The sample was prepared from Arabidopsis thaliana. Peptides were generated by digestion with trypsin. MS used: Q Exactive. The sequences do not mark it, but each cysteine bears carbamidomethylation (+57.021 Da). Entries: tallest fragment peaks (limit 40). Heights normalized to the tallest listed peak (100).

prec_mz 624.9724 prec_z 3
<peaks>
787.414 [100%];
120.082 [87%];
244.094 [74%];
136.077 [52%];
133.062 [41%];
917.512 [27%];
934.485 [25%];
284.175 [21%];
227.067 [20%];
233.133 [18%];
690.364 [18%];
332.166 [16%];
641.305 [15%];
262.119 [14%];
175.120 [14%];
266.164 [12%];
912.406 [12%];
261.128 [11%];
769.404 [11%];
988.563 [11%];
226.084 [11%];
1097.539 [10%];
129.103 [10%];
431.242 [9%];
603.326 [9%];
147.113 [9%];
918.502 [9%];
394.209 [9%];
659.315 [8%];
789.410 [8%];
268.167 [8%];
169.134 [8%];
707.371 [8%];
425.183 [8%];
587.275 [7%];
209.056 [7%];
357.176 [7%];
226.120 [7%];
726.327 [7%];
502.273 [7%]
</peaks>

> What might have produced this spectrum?
DQIGTFNYFPSTAFHK
Match confidence: secure
Lower-ranked matches: -

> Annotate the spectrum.
120.082 immonium F, 129.103 y1-H2O, 136.077 immonium Y, 147.113 y1, 226.084 b2-H2O, 227.067 b2-NH3, 244.094 b2, 262.119 internal FN, 266.164 y2-H2O, 284.175 y2, 357.176 b3, 394.209 y7^2+, 425.183 internal FNY, 431.242 y3, 502.273 y4, 603.326 y5, 641.305 internal PSTAFH, 690.364 y6, 769.404 y7-H2O, 787.414 y7, 934.485 y8, 1097.539 y9